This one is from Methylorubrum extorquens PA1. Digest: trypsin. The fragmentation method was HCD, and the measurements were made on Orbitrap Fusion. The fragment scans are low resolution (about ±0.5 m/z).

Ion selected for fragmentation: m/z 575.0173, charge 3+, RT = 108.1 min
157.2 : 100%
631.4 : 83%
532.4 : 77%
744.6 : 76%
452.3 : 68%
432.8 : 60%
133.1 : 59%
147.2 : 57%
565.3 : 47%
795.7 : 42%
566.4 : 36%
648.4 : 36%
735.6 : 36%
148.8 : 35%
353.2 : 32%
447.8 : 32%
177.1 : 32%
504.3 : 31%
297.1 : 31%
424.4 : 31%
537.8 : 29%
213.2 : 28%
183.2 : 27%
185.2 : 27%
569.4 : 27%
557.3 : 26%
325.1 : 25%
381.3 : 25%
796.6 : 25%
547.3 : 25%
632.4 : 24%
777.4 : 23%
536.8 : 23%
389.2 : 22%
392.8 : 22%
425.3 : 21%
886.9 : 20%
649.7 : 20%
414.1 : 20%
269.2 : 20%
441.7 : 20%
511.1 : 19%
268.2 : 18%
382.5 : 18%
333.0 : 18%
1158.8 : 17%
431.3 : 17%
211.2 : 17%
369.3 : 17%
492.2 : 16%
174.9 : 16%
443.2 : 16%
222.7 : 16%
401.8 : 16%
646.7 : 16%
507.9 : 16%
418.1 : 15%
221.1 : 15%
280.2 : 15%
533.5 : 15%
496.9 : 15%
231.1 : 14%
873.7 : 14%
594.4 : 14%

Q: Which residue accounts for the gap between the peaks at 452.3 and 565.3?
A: Between the peaks lies a gap of 113.0, matching leucine or isoleucine (L/I), for which the residue mass is 113.1.

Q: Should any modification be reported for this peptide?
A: No, none.

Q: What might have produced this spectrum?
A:
#1 AIPLGLALTELVTNAVK: very strong

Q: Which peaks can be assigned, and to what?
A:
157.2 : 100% a2
631.4 : 83% y6
532.4 : 77% y5
744.6 : 76% y7
452.3 : 68% b5
432.8 : 60% none
133.1 : 59% none
147.2 : 57% y1
565.3 : 47% b6
795.7 : 42% none
566.4 : 36% none
648.4 : 36% none
735.6 : 36% none
148.8 : 35% none
353.2 : 32% none
447.8 : 32% none
177.1 : 32% none
504.3 : 31% none
297.1 : 31% none
424.4 : 31% none
537.8 : 29% none
213.2 : 28% none
183.2 : 27% none
185.2 : 27% b2
569.4 : 27% none
557.3 : 26% none
325.1 : 25% none
381.3 : 25% none
796.6 : 25% none
547.3 : 25% none
632.4 : 24% y6 isotope
777.4 : 23% none
536.8 : 23% none
389.2 : 22% none
392.8 : 22% none
425.3 : 21% none
886.9 : 20% none
649.7 : 20% none
414.1 : 20% none
269.2 : 20% none
441.7 : 20% none
511.1 : 19% none
268.2 : 18% none
382.5 : 18% none
333.0 : 18% none
1158.8 : 17% y11
431.3 : 17% y4
211.2 : 17% none
369.3 : 17% none
492.2 : 16% none
174.9 : 16% none
443.2 : 16% none
222.7 : 16% none
401.8 : 16% none
646.7 : 16% none
507.9 : 16% none
418.1 : 15% none
221.1 : 15% none
280.2 : 15% none
533.5 : 15% y5 isotope
496.9 : 15% none
231.1 : 14% none
873.7 : 14% y8
594.4 : 14% none

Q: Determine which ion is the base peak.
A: m/z 157.2 is assigned as a2, that is, the first 2 residues (AI), charge 1+, minus CO.